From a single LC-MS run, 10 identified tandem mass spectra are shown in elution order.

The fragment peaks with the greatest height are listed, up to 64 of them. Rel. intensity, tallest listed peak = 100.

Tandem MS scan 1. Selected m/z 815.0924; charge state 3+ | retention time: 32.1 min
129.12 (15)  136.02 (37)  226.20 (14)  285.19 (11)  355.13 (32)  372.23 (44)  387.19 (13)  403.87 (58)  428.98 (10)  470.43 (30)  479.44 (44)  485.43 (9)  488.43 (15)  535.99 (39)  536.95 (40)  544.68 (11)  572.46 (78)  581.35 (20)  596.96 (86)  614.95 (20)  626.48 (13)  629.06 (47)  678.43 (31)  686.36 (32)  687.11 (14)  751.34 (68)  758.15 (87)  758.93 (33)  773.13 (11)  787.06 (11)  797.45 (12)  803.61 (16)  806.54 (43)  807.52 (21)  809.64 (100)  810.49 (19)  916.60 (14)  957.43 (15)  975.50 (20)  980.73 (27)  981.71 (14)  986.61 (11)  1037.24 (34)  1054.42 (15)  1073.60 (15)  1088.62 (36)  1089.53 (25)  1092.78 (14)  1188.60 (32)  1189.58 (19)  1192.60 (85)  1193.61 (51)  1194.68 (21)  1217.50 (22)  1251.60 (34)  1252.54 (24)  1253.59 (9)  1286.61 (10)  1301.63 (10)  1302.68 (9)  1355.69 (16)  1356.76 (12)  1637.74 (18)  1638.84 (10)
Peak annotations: y5 581.35; y6²⁺ 355.13; y7 806.54; y7²⁺ 403.87; y11 1192.60; y11²⁺ 596.96; y12 1355.69; y12²⁺ 678.43; b9 975.50; b9²⁺ 488.43; b10 1088.62; b10²⁺ 544.68; b11 1251.60; b11²⁺ 626.48; b15 1637.74; b18²⁺ 980.73; b20²⁺ 1092.78; b9-H2O 957.43; imm. Y 136.02; y7 M+1 807.52; b10 M+1 1089.53; y11 M+1 1193.61; b11 M+1 1252.54; y12 M+1 1356.76; b15 M+1 1638.84
Interpretation: VRSPPSYSTLYPSSDPKPSHLK
Confidence: very likely
Alternative assignments: none found
Mods: none
Observed mass: 2442.255 Da

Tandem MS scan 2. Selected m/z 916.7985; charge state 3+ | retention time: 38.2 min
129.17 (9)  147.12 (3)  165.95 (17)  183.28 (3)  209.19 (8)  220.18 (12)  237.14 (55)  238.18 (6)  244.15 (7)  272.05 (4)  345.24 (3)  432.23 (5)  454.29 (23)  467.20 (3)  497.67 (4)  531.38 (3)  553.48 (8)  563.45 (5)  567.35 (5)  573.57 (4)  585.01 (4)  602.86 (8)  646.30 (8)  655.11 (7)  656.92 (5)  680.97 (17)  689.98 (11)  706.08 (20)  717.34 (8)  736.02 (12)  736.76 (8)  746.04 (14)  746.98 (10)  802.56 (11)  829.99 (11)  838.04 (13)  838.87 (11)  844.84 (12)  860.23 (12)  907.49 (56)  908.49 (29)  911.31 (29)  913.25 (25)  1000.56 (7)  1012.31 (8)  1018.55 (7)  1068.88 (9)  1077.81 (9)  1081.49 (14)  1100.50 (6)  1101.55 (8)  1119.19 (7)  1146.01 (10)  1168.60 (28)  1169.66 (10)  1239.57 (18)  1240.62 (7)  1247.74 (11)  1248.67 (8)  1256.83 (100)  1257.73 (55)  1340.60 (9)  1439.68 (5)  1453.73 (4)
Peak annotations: y1 147.12; y2 244.15; y3 345.24; y4 432.23; y9 907.49; y9²⁺ 454.29; y10²⁺ 497.67; y11 1081.49; y12 1168.60; y12²⁺ 585.01; y13 1239.57; y15 1439.68; y27²⁺ 1256.83; b2 237.14; b22²⁺ 1018.55; y1-H2O 129.17; y27-H2O²⁺ 1247.74; b14-H2O²⁺ 646.30; b15-H2O²⁺ 689.98; a2 209.19; y9 M+1 908.49; y12 M+1 1169.66; y13 M+1 1240.62
Interpretation: VHPGTSITASVTASSLASSSPPSGHSTPK
Confidence: very likely
Alternative assignments: none found
Mods: none
Observed mass: 2747.374 Da

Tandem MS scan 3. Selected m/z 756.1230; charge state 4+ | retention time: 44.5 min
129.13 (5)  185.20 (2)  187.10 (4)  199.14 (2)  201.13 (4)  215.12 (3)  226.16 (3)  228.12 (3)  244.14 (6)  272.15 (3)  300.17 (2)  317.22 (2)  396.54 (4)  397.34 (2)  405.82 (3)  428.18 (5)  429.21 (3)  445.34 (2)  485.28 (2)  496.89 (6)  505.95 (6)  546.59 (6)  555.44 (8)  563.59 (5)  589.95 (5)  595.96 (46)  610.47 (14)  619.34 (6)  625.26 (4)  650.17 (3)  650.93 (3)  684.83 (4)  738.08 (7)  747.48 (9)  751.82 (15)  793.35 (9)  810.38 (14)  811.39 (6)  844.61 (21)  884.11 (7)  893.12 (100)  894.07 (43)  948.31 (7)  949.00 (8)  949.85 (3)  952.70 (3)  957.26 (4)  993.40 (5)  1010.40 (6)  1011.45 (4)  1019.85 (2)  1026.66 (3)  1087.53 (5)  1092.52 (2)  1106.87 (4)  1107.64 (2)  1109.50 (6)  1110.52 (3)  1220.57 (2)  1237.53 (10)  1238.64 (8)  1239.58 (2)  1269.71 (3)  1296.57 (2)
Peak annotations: y2 244.14; y16²⁺ 844.61; y17²⁺ 893.12; b7 810.38; b7²⁺ 405.82; b9 1010.40; b10 1109.50; b10²⁺ 555.44; b11 1237.53; b11²⁺ 619.34; y1-H2O 129.13; y2-H2O 226.16; b5-NH3 625.26; b7-NH3 793.35; b9-NH3 993.40; b10-NH3 1092.52; b11-NH3 1220.57; b11-H2O²⁺ 610.47; a4 485.28; y11²⁺ or y17³⁺ 595.96; prec-H2O⁴⁺ 751.82; b7 M+1 811.39; b9 M+1 1011.45; b10 M+1 1110.52; b11 M+1 1238.64
Interpretation: QEVREPAPCVQPPTVEANAMQTGDKTPK
Confidence: very likely
Alternative assignments: none found
Mods: none
Observed mass: 3020.463 Da

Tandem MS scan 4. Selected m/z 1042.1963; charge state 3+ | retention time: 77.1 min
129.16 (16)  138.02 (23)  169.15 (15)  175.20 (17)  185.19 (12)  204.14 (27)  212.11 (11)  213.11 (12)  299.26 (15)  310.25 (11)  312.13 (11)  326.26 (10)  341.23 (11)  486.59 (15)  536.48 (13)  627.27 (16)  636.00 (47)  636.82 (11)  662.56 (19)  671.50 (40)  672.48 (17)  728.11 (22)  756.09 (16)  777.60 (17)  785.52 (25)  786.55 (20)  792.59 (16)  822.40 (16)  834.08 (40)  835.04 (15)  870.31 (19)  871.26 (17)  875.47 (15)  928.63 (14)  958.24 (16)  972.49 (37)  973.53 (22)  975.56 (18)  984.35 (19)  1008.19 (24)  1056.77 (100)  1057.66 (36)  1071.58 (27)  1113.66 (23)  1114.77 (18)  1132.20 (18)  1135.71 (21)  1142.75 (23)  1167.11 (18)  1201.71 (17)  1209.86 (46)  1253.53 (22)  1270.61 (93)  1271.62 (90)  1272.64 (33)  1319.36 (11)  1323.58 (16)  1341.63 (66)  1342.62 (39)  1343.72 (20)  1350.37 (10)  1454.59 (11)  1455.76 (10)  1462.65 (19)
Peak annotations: y1 175.20; y8 875.47; y9 972.49; y12 1270.61; y12²⁺ 636.00; b2 213.11; b3 341.23; b14 1454.59; b14²⁺ 728.11; b15²⁺ 792.59; b6-NH3 627.27; b16-H2O²⁺ 834.08; a2 185.19; b13²⁺ or y13²⁺ 671.50; b13-H2O or y13-H2O 1323.58; y13 or b13 1341.63; y9 M+1 973.53; y12 M+1 1271.62; b14 M+1 1455.76
Interpretation: LVQSTDGYAGHVIIETVAPNSPAAMADLQR
Confidence: very likely
Alternative assignments: none found
Mods: none
Observed mass: 3123.567 Da

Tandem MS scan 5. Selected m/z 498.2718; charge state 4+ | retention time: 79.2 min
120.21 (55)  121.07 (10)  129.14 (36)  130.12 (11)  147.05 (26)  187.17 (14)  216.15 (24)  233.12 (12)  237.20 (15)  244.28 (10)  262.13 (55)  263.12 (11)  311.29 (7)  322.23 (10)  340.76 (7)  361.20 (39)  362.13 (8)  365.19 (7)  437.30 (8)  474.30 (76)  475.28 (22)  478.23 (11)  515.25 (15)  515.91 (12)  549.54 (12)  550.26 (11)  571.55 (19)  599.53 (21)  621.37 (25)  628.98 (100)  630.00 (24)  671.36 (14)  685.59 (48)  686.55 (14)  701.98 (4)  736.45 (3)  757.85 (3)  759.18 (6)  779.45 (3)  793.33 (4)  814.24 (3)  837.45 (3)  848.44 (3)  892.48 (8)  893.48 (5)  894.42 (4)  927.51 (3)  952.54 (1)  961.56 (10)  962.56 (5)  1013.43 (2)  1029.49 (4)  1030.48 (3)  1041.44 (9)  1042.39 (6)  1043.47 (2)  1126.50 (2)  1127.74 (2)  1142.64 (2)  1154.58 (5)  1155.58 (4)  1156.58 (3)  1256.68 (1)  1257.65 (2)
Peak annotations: y1 147.05; y2 262.13; y3 361.20; y4 474.30; y5 621.37; y5²⁺ 311.29; y7 848.44; y8 961.56; y9²⁺ 550.26; y10²⁺ 599.53; b2 216.15; b4 478.23; b6²⁺ 340.76; b7 793.33; b8 892.48; b9 1029.49; b9²⁺ 515.25; b10 1142.64; b11 1256.68; b11²⁺ 628.98; b12²⁺ 685.59; b13²⁺ 759.18; y1-H2O 129.14; imm. F 120.21; y3 M+1 362.13; y4 M+1 475.28; b8 M+1 893.48; y8 M+1 962.56; b9 M+1 1030.48
Interpretation: SKFDDSLVHINIFLVDK
Confidence: near certain
Alternative assignments: none found
Mods: none
Observed mass: 1989.058 Da

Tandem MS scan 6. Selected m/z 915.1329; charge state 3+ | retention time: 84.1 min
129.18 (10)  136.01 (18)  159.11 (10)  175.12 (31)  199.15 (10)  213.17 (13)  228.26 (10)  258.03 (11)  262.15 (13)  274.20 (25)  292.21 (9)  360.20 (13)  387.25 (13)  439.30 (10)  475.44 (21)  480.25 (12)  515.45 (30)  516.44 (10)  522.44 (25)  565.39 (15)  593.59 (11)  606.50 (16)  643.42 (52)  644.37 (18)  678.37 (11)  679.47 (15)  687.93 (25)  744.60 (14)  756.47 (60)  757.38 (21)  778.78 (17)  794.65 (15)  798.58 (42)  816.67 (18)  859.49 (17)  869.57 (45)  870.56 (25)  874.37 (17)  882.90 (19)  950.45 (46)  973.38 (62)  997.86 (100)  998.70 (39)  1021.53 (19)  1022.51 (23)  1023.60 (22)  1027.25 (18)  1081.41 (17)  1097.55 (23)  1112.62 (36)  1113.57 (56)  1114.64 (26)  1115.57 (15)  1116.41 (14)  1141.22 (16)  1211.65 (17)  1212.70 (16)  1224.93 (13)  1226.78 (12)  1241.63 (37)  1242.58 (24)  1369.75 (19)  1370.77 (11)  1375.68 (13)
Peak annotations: y1 175.12; y2 274.20; y3 387.25; y4 515.45; y5 643.42; y6 756.47; y7 869.57; y9 1112.62; y10 1241.63; y11 1369.75; b2 228.26; b4 480.25; b9 950.45; b10 1097.55; b11 1211.65; b11²⁺ 606.50; b12²⁺ 687.93; b14²⁺ 816.67; b21-H2O²⁺ 1226.78; imm. Y 136.01; y4 M+1 516.44; y5 M+1 644.37; y6 M+1 757.38; y7 M+1 870.56; b11 M+1 1212.70; y10 M+1 1242.58; y11 M+1 1370.77
Interpretation: VQHDLNSGVFNYQENEIIQQIVR
Confidence: near certain
Alternative assignments: none found
Mods: none
Observed mass: 2742.377 Da

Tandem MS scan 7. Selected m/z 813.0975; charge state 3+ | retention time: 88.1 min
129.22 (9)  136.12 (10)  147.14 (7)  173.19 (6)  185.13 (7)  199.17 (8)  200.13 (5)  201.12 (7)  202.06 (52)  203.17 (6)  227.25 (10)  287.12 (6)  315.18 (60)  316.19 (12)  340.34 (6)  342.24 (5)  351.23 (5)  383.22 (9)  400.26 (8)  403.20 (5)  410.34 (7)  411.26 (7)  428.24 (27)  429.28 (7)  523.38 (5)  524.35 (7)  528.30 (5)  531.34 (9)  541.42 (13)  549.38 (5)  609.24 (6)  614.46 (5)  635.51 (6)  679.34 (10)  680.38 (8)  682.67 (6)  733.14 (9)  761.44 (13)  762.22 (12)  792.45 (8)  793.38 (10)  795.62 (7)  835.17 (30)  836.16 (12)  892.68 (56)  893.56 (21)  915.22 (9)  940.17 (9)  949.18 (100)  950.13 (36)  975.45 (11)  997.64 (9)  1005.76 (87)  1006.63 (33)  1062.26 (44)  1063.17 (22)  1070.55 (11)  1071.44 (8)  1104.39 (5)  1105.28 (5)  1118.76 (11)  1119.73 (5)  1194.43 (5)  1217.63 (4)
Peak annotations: y1 147.14; y4 403.20; y5 531.34; y9 975.45; y13²⁺ 733.14; y14²⁺ 761.44; y15²⁺ 835.17; y16²⁺ 892.68; y17²⁺ 949.18; y18²⁺ 1005.76; y19²⁺ 1062.26; y20²⁺ 1118.76; b2 202.06; b3 315.18; b4 428.24; b5 541.42; y10-H2O 1070.55; y17-H2O²⁺ 940.17; b2-NH3 185.13; b4-NH3 411.26; b5-H2O 523.38; b5-NH3 524.35; a3 287.12; b4 M+1 429.28; y10-H2O M+1 1071.44
Interpretation: SNLLILDFGTFQLNSKDQGAQK
Confidence: near certain
Alternative assignments: none found
Mods: none
Observed mass: 2436.271 Da

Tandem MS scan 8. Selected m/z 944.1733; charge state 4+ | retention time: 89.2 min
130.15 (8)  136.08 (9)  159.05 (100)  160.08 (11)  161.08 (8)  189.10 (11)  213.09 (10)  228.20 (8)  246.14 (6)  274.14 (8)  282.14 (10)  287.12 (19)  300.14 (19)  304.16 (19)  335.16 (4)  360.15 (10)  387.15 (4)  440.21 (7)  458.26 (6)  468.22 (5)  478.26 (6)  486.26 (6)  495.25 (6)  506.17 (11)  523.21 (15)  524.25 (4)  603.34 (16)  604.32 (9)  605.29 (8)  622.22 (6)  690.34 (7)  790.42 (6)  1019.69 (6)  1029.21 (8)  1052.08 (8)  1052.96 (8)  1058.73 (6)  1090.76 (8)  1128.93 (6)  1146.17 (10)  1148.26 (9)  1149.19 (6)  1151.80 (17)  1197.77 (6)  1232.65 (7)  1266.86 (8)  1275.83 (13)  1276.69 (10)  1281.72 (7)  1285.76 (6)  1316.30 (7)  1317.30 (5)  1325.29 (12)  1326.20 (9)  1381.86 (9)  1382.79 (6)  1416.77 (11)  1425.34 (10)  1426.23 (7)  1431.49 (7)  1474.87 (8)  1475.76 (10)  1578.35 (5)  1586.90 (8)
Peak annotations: y2 304.16; y5 603.34; y6 690.34; y13 1475.76; b2 189.10; b3 246.14; b4 360.15; b5 523.21; b6 622.22; b3-H2O 228.20; a5 495.25; y4 or b5-NH3 506.17; imm. Y 136.08; imm. W 159.05; b5 M+1 524.25
Interpretation: STGNYVDFYSAARPYSELNYETSHYPASPDSWV
Confidence: very likely
Alternative assignments: none found
Mods: none
Observed mass: 3772.664 Da

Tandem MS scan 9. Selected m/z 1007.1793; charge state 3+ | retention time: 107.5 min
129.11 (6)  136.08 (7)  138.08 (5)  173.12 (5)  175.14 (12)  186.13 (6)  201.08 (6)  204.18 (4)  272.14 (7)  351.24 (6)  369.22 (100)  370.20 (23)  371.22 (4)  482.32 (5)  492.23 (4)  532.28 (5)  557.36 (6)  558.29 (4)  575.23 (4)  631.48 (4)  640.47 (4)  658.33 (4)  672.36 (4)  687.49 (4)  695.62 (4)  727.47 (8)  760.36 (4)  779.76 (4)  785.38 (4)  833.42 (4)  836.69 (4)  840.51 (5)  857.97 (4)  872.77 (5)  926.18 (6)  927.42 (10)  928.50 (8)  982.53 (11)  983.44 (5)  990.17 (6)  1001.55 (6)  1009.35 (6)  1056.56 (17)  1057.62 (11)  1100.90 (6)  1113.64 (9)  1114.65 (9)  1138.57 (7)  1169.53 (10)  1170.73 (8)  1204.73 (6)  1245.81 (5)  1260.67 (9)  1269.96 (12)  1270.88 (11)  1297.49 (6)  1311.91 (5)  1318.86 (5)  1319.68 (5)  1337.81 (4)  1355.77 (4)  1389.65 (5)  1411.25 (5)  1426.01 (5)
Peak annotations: y1 175.14; y2 272.14; y3 369.22; y4 482.32; y6 727.47; y7 840.51; y8 927.42; y9 1056.56; y10 1169.53; b5 557.36; b6 672.36; b7 785.38; b10 1113.64; b11 1260.67; b12 1389.65; b14²⁺ 833.42; b16²⁺ 926.18; b22²⁺ 1269.96; y3-H2O 351.24; b17²⁺ or b9-H2O 982.53; y3 M+1 370.20; y9 M+1 1057.62
Interpretation: KATQQDLTNLFEEFGQIESINMIPPR
Confidence: near certain
Alternative assignments: none found
Mods: none
Observed mass: 3018.516 Da

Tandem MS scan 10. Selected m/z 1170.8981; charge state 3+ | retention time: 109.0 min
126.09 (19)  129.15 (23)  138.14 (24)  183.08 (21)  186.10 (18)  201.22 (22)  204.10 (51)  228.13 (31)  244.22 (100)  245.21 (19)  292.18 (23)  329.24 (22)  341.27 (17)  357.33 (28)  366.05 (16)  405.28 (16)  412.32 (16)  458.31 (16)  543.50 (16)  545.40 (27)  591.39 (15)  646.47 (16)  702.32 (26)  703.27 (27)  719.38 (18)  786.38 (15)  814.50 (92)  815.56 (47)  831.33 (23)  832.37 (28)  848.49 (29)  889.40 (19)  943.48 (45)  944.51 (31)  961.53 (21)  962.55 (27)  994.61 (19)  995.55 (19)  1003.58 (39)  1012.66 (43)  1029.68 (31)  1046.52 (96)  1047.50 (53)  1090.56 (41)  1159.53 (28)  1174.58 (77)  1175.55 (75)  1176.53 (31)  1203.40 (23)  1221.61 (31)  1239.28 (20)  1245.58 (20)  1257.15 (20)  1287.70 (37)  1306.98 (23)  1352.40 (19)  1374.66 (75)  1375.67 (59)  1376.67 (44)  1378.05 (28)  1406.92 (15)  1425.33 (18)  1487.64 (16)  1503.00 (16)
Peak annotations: y2 244.22; y3 357.33; y4 458.31; y5 545.40; y6 646.47; y8 814.50; y9 943.48; y10 1046.52; y11 1174.58; y12 1287.70; y13 1374.66; b2 292.18; b3 405.28; b6 719.38; b7 848.49; b8 961.53; b9 1090.56; b10 1221.61; b17²⁺ 1012.66; y1-H2O 129.15; b6-NH3 702.32; b7-NH3 831.33; b17-H2O²⁺ 1003.58; y8 M+1 815.56; y9 M+1 944.51; y10 M+1 1047.50; y13 M+1 1375.67
Interpretation: QYLSNLELEMDEESLQTLSLQCEPATSTLPK
Confidence: near certain
Alternative assignments: none found
Mods: none
Observed mass: 3509.672 Da

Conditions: The sample derives from Mus musculus. The sample: strain: Swiss; material: brain synaptic membrane fraction; time: postnatal day 15. Protein digestion was performed with trypsin. Fragment spectra were generated by HCD and measured on Orbitrap Fusion. MS2 resolution: low (0.5 m/z tolerance).